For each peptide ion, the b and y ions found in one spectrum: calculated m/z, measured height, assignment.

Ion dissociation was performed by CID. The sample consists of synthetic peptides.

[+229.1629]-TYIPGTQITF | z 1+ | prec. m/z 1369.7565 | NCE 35
494.281 32 b2
607.365 92 b3
704.418 3 b4
761.440 7 b5
763.398 100 y7
862.487 18 b6
876.483 13 y8
990.546 43 b7
1039.546 2 y9
1103.630 81 b8
1204.677 64 b9

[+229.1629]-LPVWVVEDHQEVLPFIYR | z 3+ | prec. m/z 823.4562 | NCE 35
338.182 3 y2
343.254 21 b1
440.307 1 b2
451.266 4 y3
454.274 1 y7^2+
539.375 15 b3
582.824 1 y9^2+
598.335 5 y4
651.354 34 y10^2+
652.864 34 b9^2+
695.388 100 y5
708.867 14 y11^2+
716.893 75 b10^2+
725.455 38 b4
773.388 8 y12^2+
781.414 90 b11^2+
808.472 46 y6
830.948 46 b12^2+
872.457 3 y14^2+
887.490 57 b13^2+
907.540 47 y7
923.592 16 b6
936.017 3 b14^2+
965.497 5 y15^2+
1009.551 12 b15^2+
1036.583 83 y8
1052.634 28 b7
1063.557 54 y17^2+
1066.093 7 b16^2+
1147.625 12 b17^2+
1164.641 42 y9
1167.661 58 b8
1301.700 9 y10
1304.720 5 b9
1416.727 6 y11
1432.779 3 b10
1545.770 3 y12
1644.838 3 y13

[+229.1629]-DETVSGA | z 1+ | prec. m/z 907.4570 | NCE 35
345.197 27 b1
474.240 39 b2
575.287 86 b3
674.356 100 b4
761.388 91 b5
818.409 36 b6

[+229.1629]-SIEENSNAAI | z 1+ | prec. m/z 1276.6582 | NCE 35
430.286 3 b2
559.329 9 b3
688.371 13 b4
802.414 14 b5
889.446 9 b6
1003.489 29 b7
1074.526 59 b8
1145.564 100 b9

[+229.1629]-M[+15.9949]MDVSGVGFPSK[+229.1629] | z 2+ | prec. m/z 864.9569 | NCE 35
376.276 14 y1
377.206 2 b1
463.308 4 y2
504.290 2 y8^2+
508.246 3 b2
560.361 100 y3
623.273 34 b3
676.858 2 y11^2+
707.429 11 y4
722.341 12 b4
764.450 55 y5
809.373 9 b5
920.540 20 y7
965.463 21 b7
1007.572 28 y8
1022.485 7 b8
1106.641 84 y9
1169.553 35 b9
1221.668 8 y10
1352.708 3 y11
1353.638 5 b11

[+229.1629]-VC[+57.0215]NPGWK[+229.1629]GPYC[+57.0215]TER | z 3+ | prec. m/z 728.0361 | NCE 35
304.162 1 y2
329.239 13 b1
405.209 3 y3
489.269 13 b2
565.240 4 y4
603.312 34 b3
620.321 18 y8^2+
650.865 82 b7^2+
679.376 28 b8^2+
700.365 15 b4
713.361 33 y9^2+
741.872 5 y10^2+
757.386 15 b5
790.398 67 y11^2+
809.434 25 b10^2+
825.356 12 y6
847.420 19 y12^2+
882.377 41 y7
889.450 18 b11^2+
927.435 57 y13^2+
939.973 7 b12^2+
943.466 11 b6
1004.495 100 b13^2+
1239.635 7 y8
1300.724 4 b7
1425.715 3 y9
1482.736 1 y10
1579.789 1 y11

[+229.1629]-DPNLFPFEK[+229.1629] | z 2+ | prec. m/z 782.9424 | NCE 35
345.197 48 b1
375.223 1 y4^2+
376.276 16 y1
505.318 6 y2
556.293 9 b3
610.847 4 y8^2+
652.387 4 y3
669.377 29 b4
749.440 100 y4
816.445 57 b5
896.508 31 y5
1009.592 7 y6
1060.567 4 b7
1123.635 2 y7
1189.609 13 b8
1220.688 74 y8

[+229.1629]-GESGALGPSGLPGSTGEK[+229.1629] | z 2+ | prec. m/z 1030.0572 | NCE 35
376.276 8 y1
416.234 6 b2
503.266 4 b3
505.318 2 y2
560.288 12 b4
562.340 7 y3
629.846 2 y11^2+
631.325 31 b5
663.387 5 y4
744.409 33 b6
750.419 6 y5
801.430 25 b7
807.441 5 y6
886.965 8 y17^2+
898.483 2 b8
904.494 100 y7
985.515 8 b9
1017.578 3 y8
1042.537 16 b10
1074.599 10 y9
1155.621 52 b11
1161.631 3 y10
1258.684 20 y11
1309.695 2 b13
1315.706 33 y12
1396.727 2 b14
1428.790 10 y13
1497.775 2 b15
1499.827 2 y14
1556.848 3 y15
1643.880 4 y16
1683.839 4 b17

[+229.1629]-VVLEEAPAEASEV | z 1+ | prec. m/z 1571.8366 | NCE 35
541.391 11 b3
670.434 28 b4
702.330 6 y7
773.368 2 y8
799.476 65 b5
870.513 100 b6
967.566 5 b7
1038.603 12 b8
1167.646 34 b9
1238.683 25 b10
1325.715 12 b11
1454.758 28 b12

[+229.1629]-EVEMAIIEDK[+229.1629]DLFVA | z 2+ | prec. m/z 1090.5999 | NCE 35
359.213 3 b1
458.281 3 b2
587.324 11 b3
718.364 9 b4
789.401 16 b5
808.952 6 b10^2+
866.466 67 b11^2+
902.485 20 b6
921.561 19 y6
923.008 33 b12^2+
996.542 63 b13^2+
1015.570 11 b7
1036.588 11 y7
1046.076 100 b14^2+
1144.612 8 b8
1165.630 9 y8
1259.639 22 b9
1278.714 16 y9
1391.798 8 y10
1462.835 6 y11
1593.876 7 y12
1722.919 4 y13
1821.987 4 y14

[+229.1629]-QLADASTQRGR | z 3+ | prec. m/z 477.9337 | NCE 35
175.119 2 y1
232.140 2 y2
309.178 1 y5^2+
352.694 2 y6^2+
358.229 5 b1
388.242 100 y3
445.726 2 y8^2+
471.313 6 b2
537.786 4 y10^2+
542.350 4 b3
600.830 6 b9^2+
617.348 1 y5
629.341 5 b10^2+
657.377 57 b4
728.414 3 b5
775.417 1 y7

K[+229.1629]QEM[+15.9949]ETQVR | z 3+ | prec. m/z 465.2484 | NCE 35
175.119 18 y1
243.666 15 b2^2+
274.187 20 y2
308.187 20 b3^2+
316.672 2 y5^2+
381.704 47 b4^2+
390.189 48 y6^2+
402.246 20 y3
446.226 57 b5^2+
454.711 72 y7^2+
486.324 100 b2
496.750 13 b6^2+
503.294 35 y4
518.740 5 y8^2+
560.779 20 b7^2+
610.313 30 b8^2+
615.366 33 b3
632.336 55 y5
762.402 5 b4
779.372 20 y6
891.444 3 b5
908.414 12 y7

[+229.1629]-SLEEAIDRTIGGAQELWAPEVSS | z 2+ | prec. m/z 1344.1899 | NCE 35
518.246 13 y5
559.329 3 b3
589.283 8 y6
688.371 4 b4
759.409 4 b5
771.920 3 b13^2+
775.362 6 y7
850.934 1 y16^2+
872.493 3 b6
888.446 2 y8
900.470 13 b15^2+
908.447 3 y17^2+
957.013 30 b16^2+
964.989 1 y18^2+
987.520 20 b7
1000.508 3 y19^2+
1017.489 5 y9
1050.052 49 b17^2+
1065.029 2 y20^2+
1085.571 100 b18^2+
1129.550 5 y21^2+
1134.097 4 b19^2+
1143.621 7 b8
1145.547 10 y10
1186.092 14 y22^2+
1198.618 41 b20^2+
1216.584 4 y11
1244.668 10 b9
1248.153 59 b21^2+
1273.606 5 y12
1291.669 74 b22^2+
1330.627 2 y13
1357.752 15 b10
1414.774 11 b11
1443.711 2 y14
1471.795 4 b12
1542.833 12 b13
1544.759 2 y15
1670.891 7 b14
1700.860 26 y16
1799.934 10 b15
1815.887 4 y17
1913.018 22 b16
2000.008 3 y19

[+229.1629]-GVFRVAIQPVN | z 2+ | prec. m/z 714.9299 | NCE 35
287.192 2 b1
329.182 9 y3
386.260 4 b2
394.753 2 b5^2+
430.271 3 b6^2+
457.241 7 y4
486.813 8 b7^2+
522.303 3 y9^2+
533.328 4 b3
550.843 43 b8^2+
570.325 7 y5
571.838 6 y10^2+
599.369 61 b9^2+
641.362 6 y6
648.903 100 b10^2+
689.430 15 b4
740.430 2 y7
788.498 4 b5
859.535 5 b6
896.531 2 y8
972.619 11 b7
1043.600 3 y9
1100.678 25 b8
1142.668 2 y10